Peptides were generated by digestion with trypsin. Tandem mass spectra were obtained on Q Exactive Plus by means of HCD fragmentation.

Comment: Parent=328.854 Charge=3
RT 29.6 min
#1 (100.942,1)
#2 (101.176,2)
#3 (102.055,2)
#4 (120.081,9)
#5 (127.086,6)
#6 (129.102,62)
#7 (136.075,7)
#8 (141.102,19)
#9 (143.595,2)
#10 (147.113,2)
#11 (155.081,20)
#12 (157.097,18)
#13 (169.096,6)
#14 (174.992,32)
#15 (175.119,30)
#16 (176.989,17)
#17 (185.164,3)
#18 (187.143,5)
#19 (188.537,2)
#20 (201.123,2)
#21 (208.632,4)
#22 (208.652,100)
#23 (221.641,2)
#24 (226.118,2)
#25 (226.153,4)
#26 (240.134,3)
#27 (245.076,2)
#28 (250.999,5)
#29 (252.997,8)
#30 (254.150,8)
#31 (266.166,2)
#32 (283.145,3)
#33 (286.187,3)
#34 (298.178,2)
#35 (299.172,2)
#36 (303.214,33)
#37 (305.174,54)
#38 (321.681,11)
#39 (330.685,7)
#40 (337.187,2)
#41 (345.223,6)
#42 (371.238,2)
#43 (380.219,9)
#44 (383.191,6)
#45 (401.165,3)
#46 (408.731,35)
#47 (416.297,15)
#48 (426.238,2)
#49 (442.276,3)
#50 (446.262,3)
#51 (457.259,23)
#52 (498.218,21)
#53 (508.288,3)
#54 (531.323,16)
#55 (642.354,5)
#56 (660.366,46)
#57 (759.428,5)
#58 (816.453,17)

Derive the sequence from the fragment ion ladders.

A precursor at m/z 328.854 with charge 3+ means a neutral mass of 983.540 Da.

y ladder (C-terminus first), start = water + proton (19.018):
y1 175.119: +156.101 = R
y2 303.214: +128.095 = K
y3 416.297: +113.083 = L/I
y4 531.323: +115.026 = D
y5 660.366: +129.043 = E
y6 759.428: +99.062 = V
y7 816.453: +57.025 = G
Mass difference, last y ion to MH+: 168.09 = a gap that may be A + P (this step gives no order)

From a start of one proton (1.007), the b ions read from the N-terminal end:
b2 169.096: +168.089 = a gap that may be A + P (this step gives no order)
b3 226.118: +57.022 = G

So far the sequence reads [gap 168.089]GVEDLKR, with masses in place of the unread parts. L stands for leucine or isoleucine, which have the same mass.

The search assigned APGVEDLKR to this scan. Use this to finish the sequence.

168.089 Da is AP, whose residues add up to 168.090.
Its calculated mass is 983.540 Da, and the precursor gives 983.540.

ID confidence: 99%
Matched peaks: 102.055 (imm. E) | 127.086 (internal-PG-CO) | 129.102 (internal-GV-CO) | 141.102 (a2) | 143.595 (y2-NH3^2+) | 155.081 (internal-PG) | 157.097 (internal-GV) | 169.096 (b2) | 175.119 (y1) | 208.652 (y3^2+) | 226.118 (b3) | 245.076 (internal-ED) | 254.150 (internal-PGV) | 266.166 (y4^2+) | 286.187 (y2-NH3) | 303.214 (y2) | 305.174 (y8^3+) | 321.681 (y5-H2O^2+) | 330.685 (y5^2+) | 380.219 (y6^2+) | 383.191 (internal-PGVE) | 401.165 (internal-GVED) | 408.731 (y7^2+) | 416.297 (y3) | 457.259 (y8^2+) | 498.218 (internal-PGVED) | 531.323 (y4) | 642.354 (y5-H2O) | 660.366 (y5) | 759.428 (y6) | 816.453 (y7)